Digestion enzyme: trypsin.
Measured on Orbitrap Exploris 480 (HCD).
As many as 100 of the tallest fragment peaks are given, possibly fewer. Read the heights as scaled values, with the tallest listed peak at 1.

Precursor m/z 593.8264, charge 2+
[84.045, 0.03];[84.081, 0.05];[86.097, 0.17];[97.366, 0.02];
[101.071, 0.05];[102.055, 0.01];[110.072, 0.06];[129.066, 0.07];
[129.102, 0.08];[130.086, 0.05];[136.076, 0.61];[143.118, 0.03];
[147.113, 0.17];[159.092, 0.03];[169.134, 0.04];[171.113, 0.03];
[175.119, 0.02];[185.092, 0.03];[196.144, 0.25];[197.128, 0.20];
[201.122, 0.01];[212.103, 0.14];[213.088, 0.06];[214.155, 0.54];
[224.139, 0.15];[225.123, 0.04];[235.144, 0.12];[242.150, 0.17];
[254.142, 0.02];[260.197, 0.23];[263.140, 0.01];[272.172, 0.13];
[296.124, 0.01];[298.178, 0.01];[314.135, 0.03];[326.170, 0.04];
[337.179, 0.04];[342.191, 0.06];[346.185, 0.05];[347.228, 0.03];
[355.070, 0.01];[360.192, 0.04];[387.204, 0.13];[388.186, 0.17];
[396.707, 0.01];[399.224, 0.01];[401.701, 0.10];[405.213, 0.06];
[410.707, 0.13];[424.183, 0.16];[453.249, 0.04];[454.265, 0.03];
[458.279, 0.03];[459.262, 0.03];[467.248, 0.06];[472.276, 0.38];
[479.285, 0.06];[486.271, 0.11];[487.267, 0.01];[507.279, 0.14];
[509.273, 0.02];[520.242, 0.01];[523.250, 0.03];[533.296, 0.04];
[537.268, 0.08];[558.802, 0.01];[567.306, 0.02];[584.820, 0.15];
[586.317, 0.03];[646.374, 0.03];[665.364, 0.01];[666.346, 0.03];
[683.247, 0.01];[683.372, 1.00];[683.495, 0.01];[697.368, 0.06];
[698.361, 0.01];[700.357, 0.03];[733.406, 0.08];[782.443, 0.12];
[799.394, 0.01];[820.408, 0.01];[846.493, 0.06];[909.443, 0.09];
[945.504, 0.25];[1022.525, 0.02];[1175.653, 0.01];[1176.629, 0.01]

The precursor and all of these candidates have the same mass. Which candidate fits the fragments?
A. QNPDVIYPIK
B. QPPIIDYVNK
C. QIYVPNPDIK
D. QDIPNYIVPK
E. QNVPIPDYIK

Answer: C
Matching b and y ions: 2 for A, 1 for B, 10 for C, 2 for D and 2 for E.

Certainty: confident
Peak labels: 84.05 [imm Q-NH3], 84.08 [imm K-NH3], 86.10 [imm L/I], 101.07 [a1], 129.10 [y1-H2O], 130.09 [y1-NH3], 136.08 [imm Y], 147.11 [y1], 169.13 [int. VP-CO], 185.09 [int. PD-CO], 197.13 [int. VP], 212.10 [int. PN], 213.09 [int. PD], 214.16 [a2], 224.14 [b2-H2O], 225.12 [b2-NH3], 235.14 [int. YV-CO], 242.15 [b2], 260.20 [y2], 263.14 [int. YV], 326.17 [int. PDI], 342.19 [y6^2], 360.19 [int. YVP], 387.20 [b3-H2O], 388.19 [b3-NH3], 405.21 [b3], 424.18 [int. PNPD], 454.27 [y4-H2O], 472.28 [y4], 486.27 [b4-H2O], 537.27 [int. PNPDI], 584.82 [precursor-H2O^2], 586.32 [y5], 665.36 [y6-H2O], 666.35 [y6-NH3], 683.37 [y6], 697.37 [b6-H2O], 782.44 [y7], 909.44 [b8-H2O], 945.50 [y8], 1022.53 [b9-H2O]
Likely also present: RVNHPSEILSIGETVK [z=3] - 347.23 [y3], 507.28 [b4], 533.30 [y5], 646.37 [y6], 733.41 [y7], 820.41 [b7], 846.49 [y8], 1175.65 [y11]